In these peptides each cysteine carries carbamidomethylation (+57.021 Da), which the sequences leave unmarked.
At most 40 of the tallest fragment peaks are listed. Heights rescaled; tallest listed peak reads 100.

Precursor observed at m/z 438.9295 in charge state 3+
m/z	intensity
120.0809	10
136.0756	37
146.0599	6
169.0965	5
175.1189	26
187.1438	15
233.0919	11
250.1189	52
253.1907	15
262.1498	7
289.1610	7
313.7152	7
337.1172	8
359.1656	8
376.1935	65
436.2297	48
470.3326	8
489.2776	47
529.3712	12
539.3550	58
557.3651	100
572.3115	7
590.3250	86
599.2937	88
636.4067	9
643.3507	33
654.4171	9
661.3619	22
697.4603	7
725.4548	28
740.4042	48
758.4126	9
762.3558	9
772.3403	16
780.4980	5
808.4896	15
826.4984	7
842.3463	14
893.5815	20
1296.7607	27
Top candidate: TATLVLAVGEGRK (low, 45%); or LRRFVASVPNR (very low, 20%)
More than one peptide fits the precursor and some of the fragments.
Annotated peaks (top candidate):
489.28 y_4
808.49 b_9-18
826.50 b_9

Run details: This sample is of Pseudomonas aeruginosa BWHPSA046 origin. Recorded for this sample: strain: PAO1; material: total cell lysate; extract: streptavidin enrichment of desthiobiotin-clicked proteins. Proteins were digested with trypsin. MS/MS acquired on Q Exactive Plus. Fragment peaks have been charge-reduced to 1+ wherever their charge could be determined.